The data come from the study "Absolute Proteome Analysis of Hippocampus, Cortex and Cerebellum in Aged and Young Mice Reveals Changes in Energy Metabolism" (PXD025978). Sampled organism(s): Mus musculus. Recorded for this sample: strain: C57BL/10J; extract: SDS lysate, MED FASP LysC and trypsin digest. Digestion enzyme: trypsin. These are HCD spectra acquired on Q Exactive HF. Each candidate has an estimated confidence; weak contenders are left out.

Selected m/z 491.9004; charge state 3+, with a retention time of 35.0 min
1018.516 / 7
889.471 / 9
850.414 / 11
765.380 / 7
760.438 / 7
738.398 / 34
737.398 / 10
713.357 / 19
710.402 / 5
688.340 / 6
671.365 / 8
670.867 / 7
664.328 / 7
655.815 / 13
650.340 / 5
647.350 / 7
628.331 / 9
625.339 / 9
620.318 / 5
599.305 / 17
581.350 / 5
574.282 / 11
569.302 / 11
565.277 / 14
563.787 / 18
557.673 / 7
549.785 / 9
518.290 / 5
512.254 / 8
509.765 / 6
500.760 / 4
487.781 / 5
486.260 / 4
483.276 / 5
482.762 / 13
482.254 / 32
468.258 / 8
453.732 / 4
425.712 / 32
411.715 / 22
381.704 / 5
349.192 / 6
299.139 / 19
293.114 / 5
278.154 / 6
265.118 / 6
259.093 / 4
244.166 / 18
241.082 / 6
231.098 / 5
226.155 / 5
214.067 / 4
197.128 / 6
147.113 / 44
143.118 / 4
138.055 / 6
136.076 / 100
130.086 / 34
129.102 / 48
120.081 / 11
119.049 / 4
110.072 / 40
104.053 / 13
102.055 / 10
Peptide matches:
1. YYEEELERTNK, probability 0.99
Chemical formula: C64H96N16O24
Theoretical neutral mass: 1472.6783 Da
Precursor error: +0.7 ppm
Share of listed intensity explained: 40%
Protein match: Oligophrenin-1 (Ophn1, Q99J31)
Protein positions: 24-34
Measured neutral mass: 1472.679 Da
Residues the ladder does not order: E7-N10
Peaks accounted for: y1 at 147.113, y5 at 647.350, y6 at 760.438, y7 at 889.471, y8 at 1018.516, y8^2 at 509.765, y9^2 at 574.282, y10^2 at 655.815, y1-H2O at 129.102, y1-NH3 at 130.086, y8-H2O^2 at 500.760, y9-H2O^2 at 565.277, a2 at 299.139, imm(E) at 102.055, imm(Y) at 136.076
Another precursor seems to contribute: VTRPDSGHLYAMK [z=3] - y2 at 278.154, y3 at 349.192, y4 at 512.254, b5 at 569.302, y5 at 625.339, b7 at 713.357, b8 at 850.414